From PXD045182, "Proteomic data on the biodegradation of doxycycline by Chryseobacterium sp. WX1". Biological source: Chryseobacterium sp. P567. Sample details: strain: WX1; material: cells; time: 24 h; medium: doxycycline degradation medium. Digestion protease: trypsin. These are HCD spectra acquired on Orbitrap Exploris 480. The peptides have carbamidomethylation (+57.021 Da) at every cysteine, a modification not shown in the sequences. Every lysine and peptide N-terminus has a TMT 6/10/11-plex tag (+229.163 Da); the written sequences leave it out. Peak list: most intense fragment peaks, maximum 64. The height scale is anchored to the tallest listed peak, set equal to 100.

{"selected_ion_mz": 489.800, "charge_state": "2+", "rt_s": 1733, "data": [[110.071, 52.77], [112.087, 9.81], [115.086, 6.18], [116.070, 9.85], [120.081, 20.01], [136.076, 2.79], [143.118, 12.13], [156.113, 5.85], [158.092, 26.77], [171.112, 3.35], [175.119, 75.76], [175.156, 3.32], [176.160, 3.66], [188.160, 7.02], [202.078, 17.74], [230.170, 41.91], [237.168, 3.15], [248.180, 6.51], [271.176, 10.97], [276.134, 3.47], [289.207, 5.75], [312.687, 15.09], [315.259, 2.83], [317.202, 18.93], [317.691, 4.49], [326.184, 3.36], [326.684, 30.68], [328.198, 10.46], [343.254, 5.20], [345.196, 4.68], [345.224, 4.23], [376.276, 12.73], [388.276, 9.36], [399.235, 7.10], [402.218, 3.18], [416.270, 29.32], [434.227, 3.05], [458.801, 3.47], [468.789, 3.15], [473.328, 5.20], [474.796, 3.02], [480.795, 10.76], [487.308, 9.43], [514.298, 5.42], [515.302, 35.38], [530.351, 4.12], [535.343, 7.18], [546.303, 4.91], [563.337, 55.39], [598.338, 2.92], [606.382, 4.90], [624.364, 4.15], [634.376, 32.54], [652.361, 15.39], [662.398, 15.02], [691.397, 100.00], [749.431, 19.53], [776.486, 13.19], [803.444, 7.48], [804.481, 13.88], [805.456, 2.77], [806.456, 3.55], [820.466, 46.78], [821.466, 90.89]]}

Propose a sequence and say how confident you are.
SVFAGLR
Posterior probability: 98%

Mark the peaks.
112.087	imm. R-NH3
120.081	imm. F
143.118	GL-CO internal
158.092	y1-NH3
171.112	GL internal
175.119	y1
230.170	tag ion
271.176	y2-NH3
276.134	FAG internal
289.207	a1
317.202	b1
328.198	y3-NH3
345.224	y3
388.276	a2
399.235	y4-NH3
416.270	b2
480.795	precursor-H2O^2+
535.343	a3
546.303	y5-NH3
563.337	b3
606.382	a4
634.376	b4
662.398	y6
691.397	b5
776.486	a6
804.481	b6

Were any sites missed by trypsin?
There are none.

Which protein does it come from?
FAD-dependent oxidoreductase (AOB46_15065, A0A0N0ZTN6, Chryseobacterium indologenes), residues 329 to 335 (shared; other genes: 5).